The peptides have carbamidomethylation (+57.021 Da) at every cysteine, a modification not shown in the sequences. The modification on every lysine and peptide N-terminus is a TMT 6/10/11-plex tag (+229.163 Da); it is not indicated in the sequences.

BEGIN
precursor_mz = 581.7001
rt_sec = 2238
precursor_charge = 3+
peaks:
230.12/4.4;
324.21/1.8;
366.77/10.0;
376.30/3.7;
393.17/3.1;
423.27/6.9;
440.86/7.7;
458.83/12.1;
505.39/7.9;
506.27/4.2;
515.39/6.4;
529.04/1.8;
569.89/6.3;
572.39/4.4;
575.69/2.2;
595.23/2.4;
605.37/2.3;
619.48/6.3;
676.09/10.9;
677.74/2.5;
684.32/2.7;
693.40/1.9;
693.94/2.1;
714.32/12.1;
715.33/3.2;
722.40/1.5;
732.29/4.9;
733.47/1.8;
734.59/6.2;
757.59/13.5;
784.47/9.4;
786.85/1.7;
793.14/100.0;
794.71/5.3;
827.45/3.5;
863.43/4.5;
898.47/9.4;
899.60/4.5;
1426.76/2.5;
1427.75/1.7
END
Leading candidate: YLVEEFKK
How sure: 99%
Competing matches: -
Modifications: only the fixed ones; Elemental formula: C75[13C]12H138N13[15N]3O20; Bond coverage: 6 of 7; Residues the ladder does not order: F6-K7
Peak annotations: 376.30 -> y(1); 393.17 -> b(1); 423.27 -> b(5)-H2O++; 440.86 -> y(3)++; 505.39 -> y(4)++; 569.89 -> y(5)++; 575.69 -> prec-H2O+++; 605.37 -> b(3); 619.48 -> y(6)++; 676.09 -> y(7)++; 684.32 -> b(7)++; 734.59 -> b(4); 863.43 -> b(5)

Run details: The origin of the sample is Escherichia coli. Sample conditions: strain: DH5-alpha; material: cell lysate digest; medium: LB broth. Protease for the digest: trypsin. MS/MS on Orbitrap Fusion, fragmentation by CID. Low-resolution MS/MS; allow 0.5 m/z on fragment masses.